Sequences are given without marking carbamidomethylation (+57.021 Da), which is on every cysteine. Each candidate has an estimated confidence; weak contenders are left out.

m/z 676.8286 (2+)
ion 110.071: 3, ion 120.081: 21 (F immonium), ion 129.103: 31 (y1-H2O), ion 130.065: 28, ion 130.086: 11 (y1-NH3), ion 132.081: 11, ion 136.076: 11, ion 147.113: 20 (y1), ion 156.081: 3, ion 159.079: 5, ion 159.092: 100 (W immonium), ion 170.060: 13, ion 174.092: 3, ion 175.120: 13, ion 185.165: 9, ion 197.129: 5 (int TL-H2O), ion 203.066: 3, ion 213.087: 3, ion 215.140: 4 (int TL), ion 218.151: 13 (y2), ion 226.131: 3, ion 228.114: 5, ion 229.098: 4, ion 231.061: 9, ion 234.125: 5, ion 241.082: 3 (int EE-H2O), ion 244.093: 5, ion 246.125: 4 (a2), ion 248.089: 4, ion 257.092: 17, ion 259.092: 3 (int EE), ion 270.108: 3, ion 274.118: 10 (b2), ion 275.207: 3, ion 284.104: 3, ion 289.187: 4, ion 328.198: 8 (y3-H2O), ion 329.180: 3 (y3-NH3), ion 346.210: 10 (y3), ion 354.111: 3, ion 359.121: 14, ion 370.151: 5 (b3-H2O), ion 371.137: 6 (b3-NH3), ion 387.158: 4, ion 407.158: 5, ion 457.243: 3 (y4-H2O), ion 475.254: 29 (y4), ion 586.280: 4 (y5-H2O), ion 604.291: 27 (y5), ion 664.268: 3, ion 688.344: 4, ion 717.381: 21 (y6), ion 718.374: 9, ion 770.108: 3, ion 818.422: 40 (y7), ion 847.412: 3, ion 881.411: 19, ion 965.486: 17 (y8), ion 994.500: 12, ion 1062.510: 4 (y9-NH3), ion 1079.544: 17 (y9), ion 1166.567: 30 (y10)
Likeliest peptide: WSNFTLEEQAK
P(correct): 0.99
Calculated monoisotopic mass: 1351.6408 Da
Intensity explained: 65%
Backbone bonds with an ion: 10 of 10
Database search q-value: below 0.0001
Protein: UDP-glucose 4,6-dehydratase (A0A3Q7HE62)
Location: 621-631
Species: Solanum lycopersicum
Residues the ladder does not order: none
Likely interfering peptide: DDQLYNEWAAK (2+, m/z 676.81): b2 231.061, y3 289.187, b3 359.121, y7 881.411, y8 994.500

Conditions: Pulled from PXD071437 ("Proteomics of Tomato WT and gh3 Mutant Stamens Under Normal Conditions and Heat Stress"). Sample origin: Solanum lycopersicum. Sample details: strain: Micro-Tom; material: stamens from 10 mm floral buds. The protease used was trypsin. MS used: Q Exactive.